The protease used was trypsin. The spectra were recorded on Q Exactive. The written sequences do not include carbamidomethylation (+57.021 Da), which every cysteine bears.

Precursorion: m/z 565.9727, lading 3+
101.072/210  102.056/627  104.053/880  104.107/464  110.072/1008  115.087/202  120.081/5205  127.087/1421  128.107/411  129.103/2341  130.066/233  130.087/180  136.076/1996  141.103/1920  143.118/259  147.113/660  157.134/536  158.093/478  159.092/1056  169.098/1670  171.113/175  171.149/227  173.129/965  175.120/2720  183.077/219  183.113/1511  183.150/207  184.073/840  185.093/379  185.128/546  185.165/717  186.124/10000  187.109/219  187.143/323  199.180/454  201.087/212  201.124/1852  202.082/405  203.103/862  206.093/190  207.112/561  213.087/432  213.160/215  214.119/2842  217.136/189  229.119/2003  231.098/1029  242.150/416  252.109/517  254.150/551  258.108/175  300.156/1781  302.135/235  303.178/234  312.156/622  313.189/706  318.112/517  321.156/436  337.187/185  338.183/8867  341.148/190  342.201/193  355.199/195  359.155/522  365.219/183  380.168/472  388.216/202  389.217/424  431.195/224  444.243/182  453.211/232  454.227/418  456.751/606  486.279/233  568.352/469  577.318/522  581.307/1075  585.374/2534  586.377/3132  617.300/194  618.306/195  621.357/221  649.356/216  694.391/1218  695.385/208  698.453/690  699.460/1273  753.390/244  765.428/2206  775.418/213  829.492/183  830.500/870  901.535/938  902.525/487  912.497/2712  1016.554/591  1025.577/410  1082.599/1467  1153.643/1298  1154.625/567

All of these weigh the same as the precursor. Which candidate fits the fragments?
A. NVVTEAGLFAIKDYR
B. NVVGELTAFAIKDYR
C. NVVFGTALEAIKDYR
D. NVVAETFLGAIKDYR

Candidate A. Series b and y, matched ions: 14 for A, 10 for B, 8 for C and 9 for D.

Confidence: 99%
Annotation: y1+ = 175.120, y2+ = 338.183, y3+ = 453.211, y4+ = 581.307, y5+ = 694.391, y6+ = 765.428, y7+ = 912.497, y7++ = 456.751, y8+ = 1025.577, y9+ = 1082.599, y10+ = 1153.643, y10++ = 577.318, b2+ = 214.119, b3+ = 313.189, y1-NH3+ = 158.093, y2-NH3+ = 321.156, a2+ = 186.124, internal GL-CO = 143.118, internal AI-CO = 157.134, internal GL = 171.113, internal VT-CO = 173.129, internal EA-H2O = 183.077, internal VT-H2O = 183.113, internal AI = 185.128, internal EA = 201.087, internal VT = 201.124, internal TE-CO = 203.103, internal TE-H2O = 213.087, internal TE = 231.098, internal AGL = 242.150, internal EAG = 258.108, internal TEA = 302.135, internal TEAG = 359.155, internal AGLF = 389.217, imm(E) = 102.056, imm(F) = 120.081, imm(Y) = 136.076